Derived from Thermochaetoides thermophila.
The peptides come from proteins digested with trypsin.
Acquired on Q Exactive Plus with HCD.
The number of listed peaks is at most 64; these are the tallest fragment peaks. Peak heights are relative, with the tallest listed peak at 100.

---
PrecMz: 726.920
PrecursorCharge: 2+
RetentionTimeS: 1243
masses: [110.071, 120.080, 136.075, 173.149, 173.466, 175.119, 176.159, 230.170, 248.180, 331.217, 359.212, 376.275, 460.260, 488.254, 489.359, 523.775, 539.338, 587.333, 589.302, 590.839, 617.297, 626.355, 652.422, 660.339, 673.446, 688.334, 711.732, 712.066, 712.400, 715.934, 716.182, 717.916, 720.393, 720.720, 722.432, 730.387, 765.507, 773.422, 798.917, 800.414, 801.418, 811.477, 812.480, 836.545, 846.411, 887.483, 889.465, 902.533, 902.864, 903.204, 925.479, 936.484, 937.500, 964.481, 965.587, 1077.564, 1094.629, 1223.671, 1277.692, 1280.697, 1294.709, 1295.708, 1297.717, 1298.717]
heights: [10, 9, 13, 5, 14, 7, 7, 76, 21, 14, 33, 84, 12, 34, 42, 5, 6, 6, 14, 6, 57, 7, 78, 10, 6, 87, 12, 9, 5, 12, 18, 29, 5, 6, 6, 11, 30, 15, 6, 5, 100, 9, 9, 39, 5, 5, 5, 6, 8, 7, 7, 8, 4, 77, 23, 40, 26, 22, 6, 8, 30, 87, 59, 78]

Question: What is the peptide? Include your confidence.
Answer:
  (+229.16)-EEEAIYIK(+229.16) (very strong)

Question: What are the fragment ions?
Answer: 376.275 -> y1, 489.359 -> y2, 652.422 -> y3, 765.507 -> y4, 836.545 -> y5, 965.587 -> y6, 1094.629 -> y7, 359.212 -> b1, 488.254 -> b2, 617.297 -> b3, 688.334 -> b4, 801.418 -> b5, 964.481 -> b6, 1077.564 -> b7, 331.217 -> a1, 460.260 -> a2, 589.302 -> a3, 660.339 -> a4, 773.422 -> a5, 936.484 -> a6, 717.916 -> p-18^2, 136.075 -> Imm-Y, 230.170 -> cleaved tag

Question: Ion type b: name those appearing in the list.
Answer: b1, b2, b3, b4, b5, b6 and b7.

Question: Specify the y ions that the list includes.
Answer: y1, y2, y3, y4, y5, y6 and y7.

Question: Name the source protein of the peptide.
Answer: Arp2/3 complex 34 kDa subunit (CTHT_0003440, G0RZM0, Chaetomium thermophilum), residues 163 to 170.

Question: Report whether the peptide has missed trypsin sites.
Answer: No.